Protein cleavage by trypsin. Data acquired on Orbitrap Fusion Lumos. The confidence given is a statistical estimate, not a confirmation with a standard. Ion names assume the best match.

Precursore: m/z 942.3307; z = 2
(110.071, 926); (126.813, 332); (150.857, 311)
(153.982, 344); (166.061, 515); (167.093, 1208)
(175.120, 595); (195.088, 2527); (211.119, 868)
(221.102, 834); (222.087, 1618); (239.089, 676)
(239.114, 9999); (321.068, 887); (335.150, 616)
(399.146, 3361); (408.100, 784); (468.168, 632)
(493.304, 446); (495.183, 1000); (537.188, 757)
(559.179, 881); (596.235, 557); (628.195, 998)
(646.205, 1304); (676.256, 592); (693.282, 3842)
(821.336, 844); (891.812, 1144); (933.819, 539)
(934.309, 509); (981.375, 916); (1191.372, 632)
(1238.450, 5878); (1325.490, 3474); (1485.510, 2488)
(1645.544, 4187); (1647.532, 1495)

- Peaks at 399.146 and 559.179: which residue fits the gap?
  The gap equals 160.033 and corresponds to cysteine (C) with carbamidomethylation, which has a residue mass of 160.031.

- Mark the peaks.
  110.071 (immonium H), 175.120 (y1), 211.119 (a2), 221.102 (b2-H2O), 239.114 (b2), 321.068 (internal C[+57.0215]C[+57.0215]), 335.150 (y2), 399.146 (b3), 408.100 (internal C[+57.0215]C[+57.0215]S), 495.183 (y3), 559.179 (b4), 596.235 (y4), 628.195 (b5-H2O), 646.205 (b5), 676.256 (y5-NH3), 693.282 (y5), 821.336 (y6), 891.812 (y13++), 933.819 (p-NH3++), 981.375 (y7), 1191.372 (b9), 1238.450 (y9), 1325.490 (y10), 1485.510 (y11), 1645.544 (y12)

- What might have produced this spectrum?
  THC[+57.0215]C[+57.0215]SPC[+57.0215]C[+57.0215]QPTC[+57.0215]C[+57.0215]R [0.99]

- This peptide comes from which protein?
  Keratin-associated protein 9-3 (KRTAP9-3, Q9BYQ3), residues 2 to 15; the same sequence is also encoded elsewhere (other genes: 6).

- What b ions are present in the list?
  b2, b3, b4, b5 and b9.

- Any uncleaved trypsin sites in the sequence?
  Missed sites: 0.

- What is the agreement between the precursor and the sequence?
  Calculation gives m/z 942.3303, hence an error of +0.5 ppm.